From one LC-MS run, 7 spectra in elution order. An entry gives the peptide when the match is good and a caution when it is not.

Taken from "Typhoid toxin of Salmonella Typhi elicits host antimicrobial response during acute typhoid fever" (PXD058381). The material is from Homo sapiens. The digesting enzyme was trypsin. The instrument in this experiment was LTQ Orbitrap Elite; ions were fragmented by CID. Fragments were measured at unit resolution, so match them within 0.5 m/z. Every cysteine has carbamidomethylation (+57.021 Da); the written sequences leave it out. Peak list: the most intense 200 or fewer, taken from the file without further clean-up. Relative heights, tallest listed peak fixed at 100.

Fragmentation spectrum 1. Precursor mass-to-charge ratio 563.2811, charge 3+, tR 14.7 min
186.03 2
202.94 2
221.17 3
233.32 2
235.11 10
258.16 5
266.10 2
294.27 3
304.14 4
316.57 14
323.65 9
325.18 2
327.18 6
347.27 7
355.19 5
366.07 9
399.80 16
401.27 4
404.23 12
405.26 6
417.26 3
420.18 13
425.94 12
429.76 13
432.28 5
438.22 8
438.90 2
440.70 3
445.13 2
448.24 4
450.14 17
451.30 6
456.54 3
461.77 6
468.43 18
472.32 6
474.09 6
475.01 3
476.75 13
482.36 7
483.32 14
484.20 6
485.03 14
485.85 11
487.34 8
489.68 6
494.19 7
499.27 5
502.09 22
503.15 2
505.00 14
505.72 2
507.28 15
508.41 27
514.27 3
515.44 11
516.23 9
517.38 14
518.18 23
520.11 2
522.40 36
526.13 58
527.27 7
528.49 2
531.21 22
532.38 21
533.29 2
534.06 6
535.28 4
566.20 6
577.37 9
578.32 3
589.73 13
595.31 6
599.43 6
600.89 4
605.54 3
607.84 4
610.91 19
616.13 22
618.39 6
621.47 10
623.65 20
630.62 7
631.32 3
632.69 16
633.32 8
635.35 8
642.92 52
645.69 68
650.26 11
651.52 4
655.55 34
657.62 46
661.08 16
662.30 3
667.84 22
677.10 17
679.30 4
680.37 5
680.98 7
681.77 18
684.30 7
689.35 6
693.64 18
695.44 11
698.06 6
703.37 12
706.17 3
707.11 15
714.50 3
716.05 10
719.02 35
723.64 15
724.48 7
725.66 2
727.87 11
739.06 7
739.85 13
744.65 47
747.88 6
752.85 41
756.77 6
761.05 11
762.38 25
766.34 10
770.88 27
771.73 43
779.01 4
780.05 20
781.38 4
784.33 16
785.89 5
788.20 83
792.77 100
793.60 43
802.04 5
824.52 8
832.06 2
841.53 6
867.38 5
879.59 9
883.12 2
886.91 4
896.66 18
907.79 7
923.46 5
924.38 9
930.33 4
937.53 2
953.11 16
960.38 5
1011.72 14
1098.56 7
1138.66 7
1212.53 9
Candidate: LSEKHEGS(fo)FIQGAEK (fairly confident)
Modifications: formylation on S8 | Elemental formula: C73H114N20O26
Ions assigned: {"323.65": "y6++", "522.40": "b9++", "616.13": "y11++", "642.92": "b11++", "645.69": "y6", "707.11": "b13++", "744.65": "y13++", "771.73": "b14++", "788.20": "y14++", "792.77": "y7", "793.60": "y7 M+1", "896.66": "b8", "907.79": "y8"}

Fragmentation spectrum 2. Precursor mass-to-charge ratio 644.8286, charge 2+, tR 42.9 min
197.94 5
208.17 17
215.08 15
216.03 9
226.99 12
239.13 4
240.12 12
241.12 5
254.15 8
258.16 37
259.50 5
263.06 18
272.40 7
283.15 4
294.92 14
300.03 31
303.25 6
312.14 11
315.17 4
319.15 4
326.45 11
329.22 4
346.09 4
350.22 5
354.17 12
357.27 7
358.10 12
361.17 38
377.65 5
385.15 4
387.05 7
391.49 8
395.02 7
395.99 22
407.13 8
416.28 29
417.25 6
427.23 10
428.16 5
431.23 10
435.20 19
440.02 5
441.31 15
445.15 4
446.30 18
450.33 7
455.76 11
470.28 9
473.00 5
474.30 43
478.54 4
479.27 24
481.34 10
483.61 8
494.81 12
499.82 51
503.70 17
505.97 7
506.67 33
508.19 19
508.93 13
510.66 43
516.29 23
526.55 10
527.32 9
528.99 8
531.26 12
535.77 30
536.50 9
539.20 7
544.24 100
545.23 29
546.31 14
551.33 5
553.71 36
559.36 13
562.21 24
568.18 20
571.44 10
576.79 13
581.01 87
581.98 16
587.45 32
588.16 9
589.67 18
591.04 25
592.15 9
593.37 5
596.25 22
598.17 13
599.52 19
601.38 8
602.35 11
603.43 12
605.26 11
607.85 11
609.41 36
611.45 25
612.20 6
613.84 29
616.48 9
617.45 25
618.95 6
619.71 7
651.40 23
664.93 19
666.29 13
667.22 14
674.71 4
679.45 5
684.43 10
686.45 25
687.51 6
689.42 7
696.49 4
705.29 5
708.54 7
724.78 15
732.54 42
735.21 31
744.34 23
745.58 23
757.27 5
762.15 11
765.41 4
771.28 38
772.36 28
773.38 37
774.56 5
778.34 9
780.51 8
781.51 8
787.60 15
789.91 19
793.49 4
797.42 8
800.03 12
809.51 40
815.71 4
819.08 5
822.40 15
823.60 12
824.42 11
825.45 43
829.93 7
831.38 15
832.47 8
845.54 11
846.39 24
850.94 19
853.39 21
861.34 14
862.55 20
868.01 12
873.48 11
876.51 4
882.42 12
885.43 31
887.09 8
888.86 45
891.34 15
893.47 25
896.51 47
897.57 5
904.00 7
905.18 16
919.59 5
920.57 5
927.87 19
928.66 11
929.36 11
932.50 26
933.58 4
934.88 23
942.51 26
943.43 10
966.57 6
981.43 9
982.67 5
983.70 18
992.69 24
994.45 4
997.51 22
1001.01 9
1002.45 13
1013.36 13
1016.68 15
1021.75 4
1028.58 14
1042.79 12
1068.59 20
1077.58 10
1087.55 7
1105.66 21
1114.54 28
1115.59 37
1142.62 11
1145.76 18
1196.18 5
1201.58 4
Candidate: (fo)-TQVSTQAEQLR (doubtful)
Ions assigned: {"240.12": "b2-H2O", "258.16": "b2", "329.22": "a3", "357.27": "b3", "416.28": "y3", "417.25": "y3 M+1", "427.23": "b4-NH3", "616.48": "y5", "744.34": "y6 or b7", "845.54": "y7", "873.48": "b8", "932.50": "y8", "933.58": "y8 M+1", "1114.54": "b10"}

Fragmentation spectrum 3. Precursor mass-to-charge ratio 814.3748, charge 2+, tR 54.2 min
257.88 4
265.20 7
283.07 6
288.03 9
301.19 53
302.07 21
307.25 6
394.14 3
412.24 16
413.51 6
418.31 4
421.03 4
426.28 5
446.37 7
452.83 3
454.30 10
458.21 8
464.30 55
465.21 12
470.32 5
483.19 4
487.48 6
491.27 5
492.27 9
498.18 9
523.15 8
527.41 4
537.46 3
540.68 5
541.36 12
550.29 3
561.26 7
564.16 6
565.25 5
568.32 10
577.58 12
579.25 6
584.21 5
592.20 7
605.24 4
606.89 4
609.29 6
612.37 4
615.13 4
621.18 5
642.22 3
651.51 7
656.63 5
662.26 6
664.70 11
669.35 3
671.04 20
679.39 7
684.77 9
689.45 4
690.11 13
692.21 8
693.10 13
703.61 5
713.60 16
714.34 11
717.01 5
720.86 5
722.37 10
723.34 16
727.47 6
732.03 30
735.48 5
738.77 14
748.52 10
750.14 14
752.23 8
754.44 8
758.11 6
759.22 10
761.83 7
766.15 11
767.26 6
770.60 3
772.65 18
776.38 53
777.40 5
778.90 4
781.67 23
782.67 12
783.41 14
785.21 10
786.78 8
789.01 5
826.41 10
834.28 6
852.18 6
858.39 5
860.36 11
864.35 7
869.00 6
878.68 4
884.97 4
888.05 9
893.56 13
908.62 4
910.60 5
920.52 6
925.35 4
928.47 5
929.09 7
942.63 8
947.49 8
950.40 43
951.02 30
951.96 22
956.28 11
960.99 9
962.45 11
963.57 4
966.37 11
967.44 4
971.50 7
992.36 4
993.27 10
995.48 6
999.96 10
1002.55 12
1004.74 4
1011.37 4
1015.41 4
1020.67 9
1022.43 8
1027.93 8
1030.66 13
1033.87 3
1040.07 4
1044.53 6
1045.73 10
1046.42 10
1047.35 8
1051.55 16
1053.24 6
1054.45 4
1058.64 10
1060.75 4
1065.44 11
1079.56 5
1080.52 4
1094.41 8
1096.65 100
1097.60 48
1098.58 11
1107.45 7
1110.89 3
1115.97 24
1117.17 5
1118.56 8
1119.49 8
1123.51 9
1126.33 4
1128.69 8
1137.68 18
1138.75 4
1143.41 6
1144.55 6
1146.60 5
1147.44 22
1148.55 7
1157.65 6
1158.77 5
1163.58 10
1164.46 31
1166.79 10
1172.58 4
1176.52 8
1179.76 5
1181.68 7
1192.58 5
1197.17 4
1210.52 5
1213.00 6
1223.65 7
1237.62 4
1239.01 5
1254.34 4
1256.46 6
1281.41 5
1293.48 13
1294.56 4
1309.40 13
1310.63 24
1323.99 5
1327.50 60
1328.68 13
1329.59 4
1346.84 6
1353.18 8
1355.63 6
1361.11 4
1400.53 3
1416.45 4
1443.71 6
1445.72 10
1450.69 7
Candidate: (fo)-IASFSQNCDIYPGK (fairly confident); alternatively IAS(fo)FSQNCDIYPGK (doubtful)
These differ only in where the modification sits.
Modifications: formylation on the N-terminus | Elemental formula: C71H106N18O24S
Ions assigned, assuming the first: {"301.19": "y3", "464.30": "y4", "465.21": "y4 M+1", "662.26": "b6", "776.38": "b7", "777.40": "b7 M+1", "966.37": "y8", "967.44": "y8 M+1", "1051.55": "b9", "1094.41": "y9", "1147.44": "b10-NH3", "1148.55": "b10-NH3 M+1", "1164.46": "b10", "1310.63": "y11-H2O or b11-NH3", "1327.50": "b11"}

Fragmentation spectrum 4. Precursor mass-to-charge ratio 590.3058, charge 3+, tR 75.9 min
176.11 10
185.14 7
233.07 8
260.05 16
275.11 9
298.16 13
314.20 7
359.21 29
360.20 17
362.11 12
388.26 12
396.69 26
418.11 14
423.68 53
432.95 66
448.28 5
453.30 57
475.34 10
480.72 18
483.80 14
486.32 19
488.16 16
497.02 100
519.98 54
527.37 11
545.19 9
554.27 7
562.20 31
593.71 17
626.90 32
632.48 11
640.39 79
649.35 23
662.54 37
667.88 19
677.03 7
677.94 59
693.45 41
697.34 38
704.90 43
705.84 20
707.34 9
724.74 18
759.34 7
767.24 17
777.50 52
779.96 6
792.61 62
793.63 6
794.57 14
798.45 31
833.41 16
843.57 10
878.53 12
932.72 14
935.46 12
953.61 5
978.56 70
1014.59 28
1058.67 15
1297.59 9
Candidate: VHFLPVVISDN(deam)GMPSR (fairly confident)
Modifications: deamidation on N11 | Elemental formula: C79H125N21O23S
Ions assigned: {"298.16": "b5++", "359.21": "y3", "396.69": "b7++", "432.95": "y8++", "453.30": "b8++", "488.16": "b9-H2O++", "497.02": "b9++", "554.27": "b10++", "640.39": "b12++", "662.54": "y6", "693.45": "b6 or y13++", "759.34": "y7-H2O", "767.24": "y14++", "777.50": "y7", "792.61": "b7", "793.63": "b7 M+1"}

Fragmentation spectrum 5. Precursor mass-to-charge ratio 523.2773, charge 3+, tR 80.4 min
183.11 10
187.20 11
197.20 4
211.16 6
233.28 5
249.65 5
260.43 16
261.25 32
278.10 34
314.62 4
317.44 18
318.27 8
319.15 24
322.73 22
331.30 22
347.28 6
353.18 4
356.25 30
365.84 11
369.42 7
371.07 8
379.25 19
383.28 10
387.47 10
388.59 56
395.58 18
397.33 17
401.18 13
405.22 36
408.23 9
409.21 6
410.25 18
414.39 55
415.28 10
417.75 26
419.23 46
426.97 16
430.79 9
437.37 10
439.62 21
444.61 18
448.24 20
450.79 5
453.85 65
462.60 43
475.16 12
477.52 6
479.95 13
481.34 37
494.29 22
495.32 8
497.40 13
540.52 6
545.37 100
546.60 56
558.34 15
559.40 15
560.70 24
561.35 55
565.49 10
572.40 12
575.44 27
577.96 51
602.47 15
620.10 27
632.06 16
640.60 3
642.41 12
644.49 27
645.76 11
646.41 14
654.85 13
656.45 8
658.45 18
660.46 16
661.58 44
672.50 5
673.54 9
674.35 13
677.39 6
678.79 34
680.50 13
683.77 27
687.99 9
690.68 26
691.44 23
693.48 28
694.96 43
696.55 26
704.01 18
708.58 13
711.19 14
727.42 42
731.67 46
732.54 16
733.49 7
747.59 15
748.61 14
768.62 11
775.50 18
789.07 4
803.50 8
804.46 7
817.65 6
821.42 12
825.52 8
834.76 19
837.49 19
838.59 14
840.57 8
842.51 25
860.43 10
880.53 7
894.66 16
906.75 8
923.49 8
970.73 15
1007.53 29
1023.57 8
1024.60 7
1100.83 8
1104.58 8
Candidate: W(diox)KETLFSVMPGLK (leaning)
Ions assigned: {"260.43": "y2", "317.44": "y3", "322.73": "y6++", "347.28": "b2", "414.39": "y4", "415.28": "y4 M+1", "419.23": "b6++", "448.24": "a3", "450.79": "y12+++", "453.85": "b7-H2O++", "462.60": "b7++", "545.37": "y5", "577.96": "b9++", "644.49": "y6", "654.85": "b11++", "672.50": "b5-H2O", "731.67": "y7", "732.54": "y7 M+1", "837.49": "b6", "1023.57": "b8"}

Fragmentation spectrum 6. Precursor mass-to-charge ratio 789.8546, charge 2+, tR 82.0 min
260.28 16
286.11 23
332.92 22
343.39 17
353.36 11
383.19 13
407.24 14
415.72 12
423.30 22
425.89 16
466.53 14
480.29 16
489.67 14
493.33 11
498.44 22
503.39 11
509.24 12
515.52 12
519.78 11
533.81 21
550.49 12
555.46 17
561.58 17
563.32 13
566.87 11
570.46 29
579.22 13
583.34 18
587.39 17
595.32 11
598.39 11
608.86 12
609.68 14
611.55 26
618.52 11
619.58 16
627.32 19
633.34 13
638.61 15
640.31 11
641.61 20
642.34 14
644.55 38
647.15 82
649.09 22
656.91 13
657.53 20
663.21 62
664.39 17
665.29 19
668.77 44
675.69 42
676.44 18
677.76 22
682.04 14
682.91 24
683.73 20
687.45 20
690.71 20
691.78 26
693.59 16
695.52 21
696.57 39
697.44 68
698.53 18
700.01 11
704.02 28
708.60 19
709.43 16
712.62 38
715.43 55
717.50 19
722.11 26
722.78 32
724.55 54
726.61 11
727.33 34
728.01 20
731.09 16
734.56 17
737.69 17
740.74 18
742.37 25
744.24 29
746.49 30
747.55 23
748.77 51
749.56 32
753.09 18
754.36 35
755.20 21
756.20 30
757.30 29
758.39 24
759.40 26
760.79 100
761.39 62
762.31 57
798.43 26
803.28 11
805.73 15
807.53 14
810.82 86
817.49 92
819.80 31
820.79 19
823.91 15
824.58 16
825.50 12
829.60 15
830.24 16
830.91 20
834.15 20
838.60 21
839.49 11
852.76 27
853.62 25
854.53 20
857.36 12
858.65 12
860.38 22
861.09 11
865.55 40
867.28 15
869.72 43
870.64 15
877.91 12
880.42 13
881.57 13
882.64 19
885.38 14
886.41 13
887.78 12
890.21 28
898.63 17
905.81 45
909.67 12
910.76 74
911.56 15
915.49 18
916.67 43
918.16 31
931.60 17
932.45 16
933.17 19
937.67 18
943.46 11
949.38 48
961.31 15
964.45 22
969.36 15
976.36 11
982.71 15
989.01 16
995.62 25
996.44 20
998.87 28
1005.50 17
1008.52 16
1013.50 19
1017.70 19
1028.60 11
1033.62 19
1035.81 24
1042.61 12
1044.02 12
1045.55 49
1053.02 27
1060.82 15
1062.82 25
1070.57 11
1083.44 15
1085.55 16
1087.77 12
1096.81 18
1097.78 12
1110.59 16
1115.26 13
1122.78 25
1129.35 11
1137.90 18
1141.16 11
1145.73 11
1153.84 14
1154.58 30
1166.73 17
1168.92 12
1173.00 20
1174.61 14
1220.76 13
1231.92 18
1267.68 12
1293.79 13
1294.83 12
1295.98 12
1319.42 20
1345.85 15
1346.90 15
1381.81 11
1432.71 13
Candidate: (fo)-TSTSEEVCSFYLK (doubtful); alternatively TSTS(fo)EEVCSFYLK (doubtful)
These differ only in where the modification sits.
Ions assigned, assuming the first: {"260.28": "y2", "423.30": "y3", "570.46": "y4", "657.53": "y5", "663.21": "b6", "664.39": "b6 M+1", "817.49": "y6", "916.67": "y7", "1045.55": "y8", "1174.61": "y9", "1319.42": "b11", "1432.71": "b12 or y12-NH3"}

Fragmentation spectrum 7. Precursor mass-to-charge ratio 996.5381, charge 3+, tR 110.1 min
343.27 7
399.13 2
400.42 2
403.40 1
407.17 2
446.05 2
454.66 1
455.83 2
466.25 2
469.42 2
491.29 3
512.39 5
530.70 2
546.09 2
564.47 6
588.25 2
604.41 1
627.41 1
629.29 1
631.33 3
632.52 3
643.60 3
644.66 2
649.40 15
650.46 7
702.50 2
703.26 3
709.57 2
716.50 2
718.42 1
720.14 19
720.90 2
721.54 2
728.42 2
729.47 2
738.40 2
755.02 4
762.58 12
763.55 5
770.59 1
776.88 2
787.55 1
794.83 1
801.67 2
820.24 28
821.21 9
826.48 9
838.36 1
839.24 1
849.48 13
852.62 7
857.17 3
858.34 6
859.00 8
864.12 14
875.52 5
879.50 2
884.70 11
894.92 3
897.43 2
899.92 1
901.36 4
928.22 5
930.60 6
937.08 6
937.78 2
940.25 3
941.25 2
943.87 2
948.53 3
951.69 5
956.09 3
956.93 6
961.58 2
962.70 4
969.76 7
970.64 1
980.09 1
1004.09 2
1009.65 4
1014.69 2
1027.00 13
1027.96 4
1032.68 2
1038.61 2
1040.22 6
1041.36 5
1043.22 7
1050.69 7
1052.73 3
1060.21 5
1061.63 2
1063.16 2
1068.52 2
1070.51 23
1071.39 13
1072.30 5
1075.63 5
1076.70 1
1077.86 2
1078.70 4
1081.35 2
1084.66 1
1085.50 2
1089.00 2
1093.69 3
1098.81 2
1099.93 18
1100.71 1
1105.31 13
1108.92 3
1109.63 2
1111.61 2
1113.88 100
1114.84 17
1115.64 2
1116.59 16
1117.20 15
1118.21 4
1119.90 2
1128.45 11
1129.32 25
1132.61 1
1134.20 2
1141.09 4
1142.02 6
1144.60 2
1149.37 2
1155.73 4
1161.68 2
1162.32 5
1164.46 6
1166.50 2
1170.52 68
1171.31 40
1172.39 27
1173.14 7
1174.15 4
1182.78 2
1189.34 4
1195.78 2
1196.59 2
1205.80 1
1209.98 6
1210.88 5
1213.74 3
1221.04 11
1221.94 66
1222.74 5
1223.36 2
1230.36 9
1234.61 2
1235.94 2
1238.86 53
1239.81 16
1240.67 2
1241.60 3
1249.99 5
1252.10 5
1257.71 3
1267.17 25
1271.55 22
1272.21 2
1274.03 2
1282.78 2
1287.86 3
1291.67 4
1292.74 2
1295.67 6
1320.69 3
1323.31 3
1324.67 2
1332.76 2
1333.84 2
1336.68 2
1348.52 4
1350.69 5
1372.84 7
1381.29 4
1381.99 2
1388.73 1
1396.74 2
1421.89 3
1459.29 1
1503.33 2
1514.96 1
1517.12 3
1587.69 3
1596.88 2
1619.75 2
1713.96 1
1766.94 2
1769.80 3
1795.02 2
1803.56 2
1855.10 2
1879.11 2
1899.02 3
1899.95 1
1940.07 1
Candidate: (fo)-LQELHLSSNGLESLSPEFLRPVPQLR (tentative)
Ions assigned: {"512.39": "b4", "649.40": "b5", "650.46": "b5 M+1", "720.14": "y12++", "762.58": "b6", "763.55": "b6 M+1", "820.24": "y14++", "826.48": "y22+++", "849.48": "b7", "864.12": "y23+++", "884.70": "y15++", "969.76": "y17++", "1027.00": "y18++", "1050.69": "b9", "1070.51": "y19++", "1113.88": "y20++", "1170.52": "y21++", "1238.86": "y22++", "1333.84": "y11-H2O"}